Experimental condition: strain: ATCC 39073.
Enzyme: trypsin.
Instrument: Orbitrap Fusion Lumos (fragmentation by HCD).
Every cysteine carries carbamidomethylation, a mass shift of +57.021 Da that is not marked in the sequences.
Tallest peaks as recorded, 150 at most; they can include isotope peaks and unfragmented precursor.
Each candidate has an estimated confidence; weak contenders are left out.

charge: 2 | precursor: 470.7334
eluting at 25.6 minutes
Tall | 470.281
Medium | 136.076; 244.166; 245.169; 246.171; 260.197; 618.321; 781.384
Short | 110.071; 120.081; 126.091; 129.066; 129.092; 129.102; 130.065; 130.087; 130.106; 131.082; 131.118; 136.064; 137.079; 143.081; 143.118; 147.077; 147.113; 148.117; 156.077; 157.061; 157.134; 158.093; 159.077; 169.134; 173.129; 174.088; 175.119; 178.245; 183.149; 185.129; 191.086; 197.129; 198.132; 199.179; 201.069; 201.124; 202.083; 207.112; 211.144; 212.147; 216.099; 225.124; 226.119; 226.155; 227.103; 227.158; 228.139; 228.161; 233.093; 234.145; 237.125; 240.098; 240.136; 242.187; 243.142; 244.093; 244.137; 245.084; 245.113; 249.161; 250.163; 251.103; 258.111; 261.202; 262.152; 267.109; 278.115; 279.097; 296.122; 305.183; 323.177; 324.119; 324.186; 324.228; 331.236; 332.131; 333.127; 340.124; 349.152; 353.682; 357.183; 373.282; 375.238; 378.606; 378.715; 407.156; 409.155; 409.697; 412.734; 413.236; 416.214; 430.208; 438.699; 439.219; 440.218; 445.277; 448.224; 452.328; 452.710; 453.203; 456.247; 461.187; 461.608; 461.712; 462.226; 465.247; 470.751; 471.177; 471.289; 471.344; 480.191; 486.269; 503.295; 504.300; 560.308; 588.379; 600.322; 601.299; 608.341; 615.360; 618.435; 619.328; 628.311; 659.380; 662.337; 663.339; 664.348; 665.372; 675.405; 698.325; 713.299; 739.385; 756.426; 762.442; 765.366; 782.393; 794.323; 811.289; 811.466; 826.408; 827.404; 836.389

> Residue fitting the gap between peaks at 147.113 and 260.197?
A residue mass of 113.084, that of leucine or isoleucine (L/I), matches the observed gap of 113.084.

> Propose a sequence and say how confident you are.
NSMYNAIK
Est. probability: 99%
Close rivals: none found

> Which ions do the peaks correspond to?
- 136.08: imm(Y)
- 260.20: y2
- 129.10: y1-18
- 608.34: y5
- 147.11: y1
- 739.39: y6
- 826.41: y7
- 130.09: y1-17
- 242.19: y2-18
- 445.28: y4
- 174.09: a2
- 349.15: internal YNA
- 130.11: y1-18 isotope
- 202.08: b2
- 480.19: internal MYNA
- 409.16: internal MYN
- 827.40: y7 isotope
- 137.08: imm(Y) isotope
- 148.12: y1 isotope
- 333.13: b3
- 331.24: y3
- 462.23: parent-17^2+
- 261.20: y2 isotope
Likely co-fragmented peptide: SAYDQLSR, charge 2, m/z 470.23; its peaks: b2 159.08, y1 175.12, y2 262.15, y3 375.24, y4 503.30, y5 618.32, y6 781.38